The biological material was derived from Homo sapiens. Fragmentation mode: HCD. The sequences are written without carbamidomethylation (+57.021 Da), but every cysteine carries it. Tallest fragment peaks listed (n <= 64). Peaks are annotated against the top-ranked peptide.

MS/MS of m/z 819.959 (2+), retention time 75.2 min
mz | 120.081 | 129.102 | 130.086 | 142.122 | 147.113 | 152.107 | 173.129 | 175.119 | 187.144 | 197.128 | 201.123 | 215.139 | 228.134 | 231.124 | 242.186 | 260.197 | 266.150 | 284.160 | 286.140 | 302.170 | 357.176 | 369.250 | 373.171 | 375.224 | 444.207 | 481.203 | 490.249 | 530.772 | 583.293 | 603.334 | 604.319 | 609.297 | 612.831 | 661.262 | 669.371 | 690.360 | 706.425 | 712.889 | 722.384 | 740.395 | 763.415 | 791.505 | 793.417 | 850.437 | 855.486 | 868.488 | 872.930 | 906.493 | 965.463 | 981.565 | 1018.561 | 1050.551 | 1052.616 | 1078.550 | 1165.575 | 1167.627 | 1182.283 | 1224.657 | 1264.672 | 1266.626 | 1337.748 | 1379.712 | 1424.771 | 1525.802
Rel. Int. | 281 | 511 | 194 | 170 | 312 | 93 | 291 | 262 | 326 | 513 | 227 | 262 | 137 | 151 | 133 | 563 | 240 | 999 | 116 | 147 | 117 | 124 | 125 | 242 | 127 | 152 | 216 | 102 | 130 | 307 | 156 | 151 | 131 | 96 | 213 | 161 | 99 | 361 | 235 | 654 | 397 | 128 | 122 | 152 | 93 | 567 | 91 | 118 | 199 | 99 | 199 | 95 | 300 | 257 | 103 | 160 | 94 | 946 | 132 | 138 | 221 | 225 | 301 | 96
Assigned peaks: 129.102 -> y1-H2O; 130.086 -> y1-NH3; 147.113 -> y1; 173.129 -> SL-CO internal; 187.144 -> a2; 197.128 -> b2-H2O; 201.123 -> SL internal; 215.139 -> b2; 242.186 -> y2-H2O; 260.197 -> y2; 284.160 -> b3-H2O; 286.140 -> LGD internal; 302.170 -> b3; 357.176 -> LGDA internal; 373.171 -> SLGD internal; 375.224 -> y3; 481.203 -> HLDD internal; 490.249 -> y4; 603.334 -> y5; 604.319 -> y11-NH3++; 612.831 -> y11++; 669.371 -> y12++; 690.360 -> b13++; 712.889 -> y13++; 722.384 -> y6-H2O; 740.395 -> y6; 763.415 -> y14++; 868.488 -> y7; 981.565 -> y8; 1018.561 -> b10-H2O; 1052.616 -> y9; 1167.627 -> y10; 1224.657 -> y11; 1264.672 -> b12; 1337.748 -> y12; 1379.712 -> b13; 1424.771 -> y13; 1525.802 -> y14
Candidate: LTSLGDAIKHLDDLK
Confidence: 99%
Modifications: none | Elemental formula: C72H123N19O24 | Calculated mass: 1637.8988 Da | Intensity explained: 75% | Protein's organism: Homo sapiens | Residues the ladder does not order: none